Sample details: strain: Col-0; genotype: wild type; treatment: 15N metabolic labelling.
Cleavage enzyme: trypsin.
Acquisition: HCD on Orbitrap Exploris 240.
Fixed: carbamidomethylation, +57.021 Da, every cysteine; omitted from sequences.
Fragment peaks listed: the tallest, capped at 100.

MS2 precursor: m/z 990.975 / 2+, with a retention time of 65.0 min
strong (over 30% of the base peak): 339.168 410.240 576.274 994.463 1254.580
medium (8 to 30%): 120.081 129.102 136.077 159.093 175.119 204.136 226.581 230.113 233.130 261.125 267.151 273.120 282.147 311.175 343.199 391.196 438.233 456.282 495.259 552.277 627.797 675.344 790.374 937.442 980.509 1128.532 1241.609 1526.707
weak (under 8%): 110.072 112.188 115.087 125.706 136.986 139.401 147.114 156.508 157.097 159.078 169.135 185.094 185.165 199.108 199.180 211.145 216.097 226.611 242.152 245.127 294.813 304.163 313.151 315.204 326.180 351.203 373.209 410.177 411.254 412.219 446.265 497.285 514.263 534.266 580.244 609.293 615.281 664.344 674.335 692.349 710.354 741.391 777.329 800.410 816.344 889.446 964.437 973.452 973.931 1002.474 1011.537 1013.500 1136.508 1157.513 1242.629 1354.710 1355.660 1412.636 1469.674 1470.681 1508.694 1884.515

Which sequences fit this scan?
{"QGLGVGGGTPYGFDVGQSER": "99%"}

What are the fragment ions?
y1 +R	175.119
y2 +E	304.163
y3 +S	391.196
y5 +GQ	576.274
y6 +V	675.344
y7 +D	790.374
y8 +F	937.442
y9 +G	994.463
y11 +PY	1254.580
y11 2+	627.797
y13 +GT	1412.636
y14 +G	1469.674
y15 +G	1526.707
y15-H2O	1508.694
b3-NH3	282.147
b4-NH3	339.168
b5-NH3	438.233
b6-NH3	495.259
b7-NH3	552.277
b9-NH3	710.354
internal GV-CO	129.102
internal GV	157.097
internal GT	159.078
internal TP	199.108
internal QS	216.097
internal PY-CO	233.130
internal PY	261.125
internal GQS	273.120
internal GGTP	313.151
internal PYGFD	580.244
immonium F	120.081
immonium Y	136.077
y14 13C	1470.681

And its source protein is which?
Peptidyl-prolyl cis-trans isomerase FKBP16-4, chloroplastic (FKBP16-4, Q9SR70), residues 144 to 163; it is shared, with other genes numbering 1.

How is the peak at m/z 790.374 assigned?
At m/z 790.374 the ion is y7, which denotes the last 7 residues (DVGQSER), charge 1+.

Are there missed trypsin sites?
There are none.